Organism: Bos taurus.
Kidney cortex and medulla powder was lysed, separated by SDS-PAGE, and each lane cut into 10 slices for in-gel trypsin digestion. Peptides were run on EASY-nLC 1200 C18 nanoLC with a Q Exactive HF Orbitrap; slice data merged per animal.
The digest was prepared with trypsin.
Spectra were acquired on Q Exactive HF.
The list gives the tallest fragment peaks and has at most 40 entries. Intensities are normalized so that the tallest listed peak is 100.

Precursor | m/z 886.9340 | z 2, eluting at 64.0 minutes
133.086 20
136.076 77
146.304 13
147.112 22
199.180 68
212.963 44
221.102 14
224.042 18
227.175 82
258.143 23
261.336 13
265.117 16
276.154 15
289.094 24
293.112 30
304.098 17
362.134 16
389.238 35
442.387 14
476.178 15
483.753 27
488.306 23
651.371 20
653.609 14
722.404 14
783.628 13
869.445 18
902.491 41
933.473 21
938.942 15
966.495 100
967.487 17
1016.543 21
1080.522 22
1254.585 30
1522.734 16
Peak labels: y1+ +K = 147.112 | y2+ +E = 276.154 | y3+ +I = 389.238 | y4+ +V = 488.306 | y5+ +Y = 651.371 | y6+ +A = 722.404 | y7+ +M[+15.9949] = 869.445 | y8+ +P = 966.495 | y8++ = 483.753 | y9+ +N = 1080.522 | y10+ +C[+71.0371] = 1254.585 | b2+ +LL = 227.175 | y2-H2O+ = 258.143 | y8-CH4SO+ = 902.491 | y9-CH4SO+ = 1016.543 | a2+ = 199.180 | internal YE-CO = 265.117 | internal C[+71.0371]N = 289.094 | internal YE = 293.112 | imm Y = 136.076
ID: LLYEC[+71.0371]NPM[+15.9949]AYVIEK
Probability correct: 99%
Mods: propionamide on C5 and oxidation on M8; Calculated mass: 1771.8525 Da; Mass error: +0.5 ppm; Intensity explained: 72%; Bond coverage: 11 of 13